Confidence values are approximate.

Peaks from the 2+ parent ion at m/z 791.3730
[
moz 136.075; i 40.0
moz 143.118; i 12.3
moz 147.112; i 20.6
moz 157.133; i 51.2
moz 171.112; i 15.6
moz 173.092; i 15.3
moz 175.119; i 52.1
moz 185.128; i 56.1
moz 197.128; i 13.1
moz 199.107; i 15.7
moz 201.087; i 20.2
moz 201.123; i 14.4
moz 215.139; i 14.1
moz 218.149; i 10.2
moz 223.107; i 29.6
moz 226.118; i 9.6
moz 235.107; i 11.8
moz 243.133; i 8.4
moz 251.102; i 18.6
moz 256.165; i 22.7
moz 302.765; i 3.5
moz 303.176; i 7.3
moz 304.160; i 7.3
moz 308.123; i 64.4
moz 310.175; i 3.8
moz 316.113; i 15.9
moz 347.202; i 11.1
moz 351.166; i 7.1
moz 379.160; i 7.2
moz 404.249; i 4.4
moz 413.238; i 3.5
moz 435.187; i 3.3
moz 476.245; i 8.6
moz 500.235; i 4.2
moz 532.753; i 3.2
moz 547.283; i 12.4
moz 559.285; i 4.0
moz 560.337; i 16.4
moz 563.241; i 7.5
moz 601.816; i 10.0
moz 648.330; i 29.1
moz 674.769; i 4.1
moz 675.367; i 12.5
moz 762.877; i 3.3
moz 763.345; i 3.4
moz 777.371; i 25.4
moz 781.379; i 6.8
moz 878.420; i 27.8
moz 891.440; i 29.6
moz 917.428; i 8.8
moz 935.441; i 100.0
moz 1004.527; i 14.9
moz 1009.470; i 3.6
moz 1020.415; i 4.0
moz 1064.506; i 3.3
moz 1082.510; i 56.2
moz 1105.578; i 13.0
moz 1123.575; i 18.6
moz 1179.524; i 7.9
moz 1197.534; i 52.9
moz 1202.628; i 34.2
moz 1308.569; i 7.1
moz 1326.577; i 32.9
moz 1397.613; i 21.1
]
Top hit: ALAEDFGTETAEATR (0.99)
Mods: none
Mass error: -0.2 ppm
Explained intensity: 55%
Bond coverage: 12 of 14
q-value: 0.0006
Marked peaks:
175.119 y1
347.202 y3
476.245 y4
547.283 y5
648.330 y6
777.371 y7
878.420 y8
935.441 y9
1082.510 y10
1197.534 y11
1326.577 y12
1397.613 y13
185.128 b2
256.165 b3
500.235 b5
917.428 y9-H2O
1064.506 y10-H2O
532.753 y10-H2O^2
1179.524 y11-H2O
1308.569 y12-H2O
157.133 a2
173.092 int. TA
201.087 int. AE
316.113 int. AED
435.187 int. FGTE

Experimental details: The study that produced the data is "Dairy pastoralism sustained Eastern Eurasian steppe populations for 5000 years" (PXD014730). Conditions of this sample: organism: Homo sapiens (ancient); material: dental calculus; extract: demineralized, SP3 protein extraction. Proteins were proteolysed with trypsin. What were the spectra measured on? Q Exactive.